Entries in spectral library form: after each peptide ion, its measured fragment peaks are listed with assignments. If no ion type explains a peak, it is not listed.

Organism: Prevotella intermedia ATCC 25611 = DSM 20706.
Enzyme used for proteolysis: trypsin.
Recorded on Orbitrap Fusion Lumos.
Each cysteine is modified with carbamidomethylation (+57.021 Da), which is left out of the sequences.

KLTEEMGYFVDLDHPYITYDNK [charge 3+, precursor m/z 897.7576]
[110.0709, 28] = immonium H
[120.0805, 21] = immonium F
[129.1019, 100] = y1-H2O+
[130.0860, 11] = y1-NH3+
[136.0753, 54] = immonium Y
[147.1123, 30] = y1+
[224.1751, 8] = b2-H2O+
[242.1861, 14] = b2+
[244.1285, 12] = y2-NH3+
[261.1232, 8] = y4-H2O++
[261.1555, 34] = y2+
[360.1391, 11] = TEE internal
[376.1847, 9] = y3+
[539.2468, 17] = y4+
[640.2922, 13] = y5+
[789.3829, 16] = b7+
[839.9008, 9] = b14++
[952.4514, 15] = b8+
[1013.4923, 42] = y8+
[1099.5103, 17] = b9+
[1101.5011, 9] = y18-H2O++
[1110.4868, 9] = y18++
[1150.5442, 10] = y9+
[1216.5573, 11] = y20-H2O++
[1225.5625, 10] = y20++
[1313.6079, 12] = b11+
[1493.7037, 13] = y12+
[1541.7136, 11] = b13+
[1542.7205, 13] = b13+ isotope
Probability correct: 99%

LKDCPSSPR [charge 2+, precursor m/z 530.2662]
[84.0811, 8] = immonium K-NH3
[86.0968, 11] = immonium L/I
[175.1202, 3] = y1+
[225.1615, 4] = b2-NH3+
[242.1883, 14] = b2+
[244.1312, 2] = KD internal
[254.1157, 3] = PSS-H2O internal
[255.1474, 3] = y2-NH3+
[272.1262, 4] = PSS internal
[272.1740, 4] = y2+
[276.0672, 3] = DC internal
[339.2056, 2] = b3-H2O+
[352.1660, 1] = y6++
[357.2163, 9] = b3+
[359.2070, 2] = y3+
[404.1638, 2] = KDC internal
[432.1582, 7] = CPSS internal
[446.2395, 3] = y4+
[464.7231, 2] = y8-H2O++
[465.2156, 4] = y8-NH3++
[473.7281, 47] = y8++
[489.2531, 2] = a4+
[500.2215, 1] = b4-NH3+
[517.2484, 5] = b4+
[521.2650, 1] = p-H2O++
[521.7622, 2] = p-NH3++
[526.2666, 1] = y5-NH3+
[543.2931, 44] = y5+
[703.3251, 43] = y6+
[800.3408, 1] = y7-H2O+
[801.3303, 1] = y7-NH3+
[818.3531, 100] = y7+
[946.4485, 4] = y8+
Probability correct: 99%

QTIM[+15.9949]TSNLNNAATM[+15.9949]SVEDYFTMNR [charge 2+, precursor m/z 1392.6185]
[175.1186, 23] = y1+
[212.1026, 16] = b2-H2O+
[230.1135, 21] = b2+
[231.0800, 10] = M[+15.9949]T-H2O internal
[249.0902, 18] = M[+15.9949]T internal
[261.1261, 10] = IM[+15.9949] internal
[272.1353, 9] = y2-NH3+
[289.1618, 31] = y2+
[325.1870, 20] = b3-H2O+
[326.1708, 15] = b3-NH3+
[343.1976, 14] = b3+
[362.1751, 13] = TIM[+15.9949] internal
[420.2027, 35] = y3+
[472.2219, 15] = b4-H2O+
[473.2069, 31] = b4-NH3+
[490.2320, 11] = b4+
[504.2223, 9] = y4-NH3+
[521.2500, 48] = y4+
[574.2537, 18] = b5-NH3+
[668.3176, 49] = y5+
[774.3481, 9] = b7-H2O+
[792.3574, 6] = b7+
[831.3822, 100] = y6+
[887.4306, 6] = b8-H2O+
[888.4142, 40] = b8-NH3+
[946.4068, 41] = y7+
[1001.4708, 9] = b9-H2O+
[1057.4443, 8] = y8-H2O+
[1075.4498, 67] = y8+
[1174.5166, 25] = y9+
[1187.5369, 25] = b11-NH3+
[1261.5504, 59] = y10+
[1344.5870, 45] = y11-CH4SO+
[1408.5863, 28] = y11+
[1445.6355, 58] = y12-CH4SO+
[1509.6371, 50] = y12+
[1516.6694, 62] = y13-CH4SO+
[1580.6713, 43] = y13+
[1587.7125, 25] = y14-CH4SO+
[1651.7057, 18] = y14+
[1652.7124, 20] = y14+ isotope
[1701.7500, 25] = y15-CH4SO+
[1765.7535, 16] = y15+
[1815.7948, 36] = y16-CH4SO+
[1879.7925, 17] = y16+
[1880.8031, 22] = y16+ isotope
[1928.8719, 17] = y17-CH4SO+
Probability correct: 99%